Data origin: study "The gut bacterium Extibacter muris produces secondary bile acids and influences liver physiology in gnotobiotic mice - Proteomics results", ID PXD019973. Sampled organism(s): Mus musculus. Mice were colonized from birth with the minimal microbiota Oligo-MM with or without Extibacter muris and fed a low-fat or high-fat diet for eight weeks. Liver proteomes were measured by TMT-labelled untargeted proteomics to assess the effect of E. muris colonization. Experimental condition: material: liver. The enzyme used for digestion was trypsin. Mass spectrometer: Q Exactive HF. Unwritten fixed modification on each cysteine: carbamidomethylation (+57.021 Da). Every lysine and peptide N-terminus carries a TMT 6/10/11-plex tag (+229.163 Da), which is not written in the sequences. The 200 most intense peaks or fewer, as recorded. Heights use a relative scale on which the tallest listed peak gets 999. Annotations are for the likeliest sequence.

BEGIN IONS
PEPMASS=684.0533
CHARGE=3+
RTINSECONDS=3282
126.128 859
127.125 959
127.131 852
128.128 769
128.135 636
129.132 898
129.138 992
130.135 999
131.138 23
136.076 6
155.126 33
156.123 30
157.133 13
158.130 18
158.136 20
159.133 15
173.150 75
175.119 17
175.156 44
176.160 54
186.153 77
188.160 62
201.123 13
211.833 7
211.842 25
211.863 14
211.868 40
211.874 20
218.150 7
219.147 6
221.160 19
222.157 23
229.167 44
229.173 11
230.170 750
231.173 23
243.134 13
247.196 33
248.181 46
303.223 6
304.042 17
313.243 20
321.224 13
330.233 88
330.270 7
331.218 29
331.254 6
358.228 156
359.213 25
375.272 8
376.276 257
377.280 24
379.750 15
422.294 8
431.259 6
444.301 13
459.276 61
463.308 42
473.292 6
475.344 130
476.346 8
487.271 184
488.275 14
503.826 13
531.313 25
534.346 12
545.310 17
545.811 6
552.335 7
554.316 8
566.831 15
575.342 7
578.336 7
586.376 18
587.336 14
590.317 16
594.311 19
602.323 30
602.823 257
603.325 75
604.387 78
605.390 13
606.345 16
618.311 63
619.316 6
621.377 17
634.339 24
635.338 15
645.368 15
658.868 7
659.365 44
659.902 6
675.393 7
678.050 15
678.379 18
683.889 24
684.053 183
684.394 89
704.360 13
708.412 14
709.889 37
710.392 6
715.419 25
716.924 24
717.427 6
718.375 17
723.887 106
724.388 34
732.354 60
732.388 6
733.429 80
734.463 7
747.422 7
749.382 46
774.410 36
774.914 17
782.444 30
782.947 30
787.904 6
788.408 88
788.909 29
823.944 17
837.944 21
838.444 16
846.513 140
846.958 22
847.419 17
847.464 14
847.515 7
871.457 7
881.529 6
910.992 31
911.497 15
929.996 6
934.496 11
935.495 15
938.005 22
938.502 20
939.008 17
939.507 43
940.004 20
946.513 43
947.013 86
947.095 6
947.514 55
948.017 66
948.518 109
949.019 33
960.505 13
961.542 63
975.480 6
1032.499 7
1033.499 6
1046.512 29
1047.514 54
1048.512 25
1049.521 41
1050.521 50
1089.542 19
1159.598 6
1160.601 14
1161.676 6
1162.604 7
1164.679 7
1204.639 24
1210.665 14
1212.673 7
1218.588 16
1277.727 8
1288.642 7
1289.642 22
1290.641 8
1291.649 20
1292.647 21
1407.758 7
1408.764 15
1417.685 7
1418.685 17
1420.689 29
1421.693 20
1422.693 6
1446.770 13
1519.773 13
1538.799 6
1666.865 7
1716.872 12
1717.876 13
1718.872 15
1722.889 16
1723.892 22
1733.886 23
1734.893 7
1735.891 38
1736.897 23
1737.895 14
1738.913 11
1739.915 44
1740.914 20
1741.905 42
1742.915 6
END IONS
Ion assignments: 376.276 -> y1, 475.344 -> y2, 604.387 -> y3, 733.429 -> y4, 846.513 -> y5, 961.542 -> y6, 659.902 -> y7^2, 716.924 -> y8^2, 782.444 -> y9^2, 846.958 -> y10^2, 358.228 -> b1, 487.271 -> b2, 618.311 -> b3, 732.354 -> b4, 545.310 -> b5^2, 1204.639 -> b6, 602.823 -> b6^2, 659.365 -> b7^2, 1446.770 -> b8, 723.887 -> b8^2, 788.408 -> b9^2, 837.944 -> b10^2, 586.376 -> y3-18, 715.419 -> y4-18, 708.412 -> y8-17^2, 594.311 -> b6-17^2, 330.233 -> a1, 459.276 -> a2, 590.317 -> a3, 704.360 -> a4, 678.050 -> precursor-18^3, 684.053 -> precursor^3, 243.134 -> internal LE, 473.292 -> internal KD, 587.336 -> internal NKD, 718.375 -> internal MNKD, 732.388 -> internal EMNK, 230.170 -> tag ion, 126.128 -> tag reporter, 127.125 -> tag reporter, 127.131 -> tag reporter, 128.128 -> tag reporter, 128.135 -> tag reporter, 129.132 -> tag reporter, 129.138 -> tag reporter, 130.135 -> tag reporter, 131.138 -> tag reporter, 231.173 -> tag ion+i, 377.280 -> y1+i, 476.346 -> y2+i, 488.275 -> b2+i, 545.811 -> b5^2+i, 603.325 -> b6^2+i, 605.390 -> y3+i, 619.316 -> b3+i, 678.379 -> precursor-18^3+i, 717.427 -> y8^2+i, 724.388 -> b8^2+i, 782.947 -> y9^2+i, 788.909 -> b9^2+i, 838.444 -> b10^2+i, 847.464 -> y10^2+i
Rank 1: QEMNKDLEEVK
Confidence: 99%
Theoretical neutral mass: 2049.1385 Da | Error: -0.2 ppm | Matched intensity: 78% | Protein match: Apolipoprotein A-I (Apoa1, Q00623) | Residues: 107-117 | Organism: Mus musculus | Precursor neutral mass: 2049.138 Da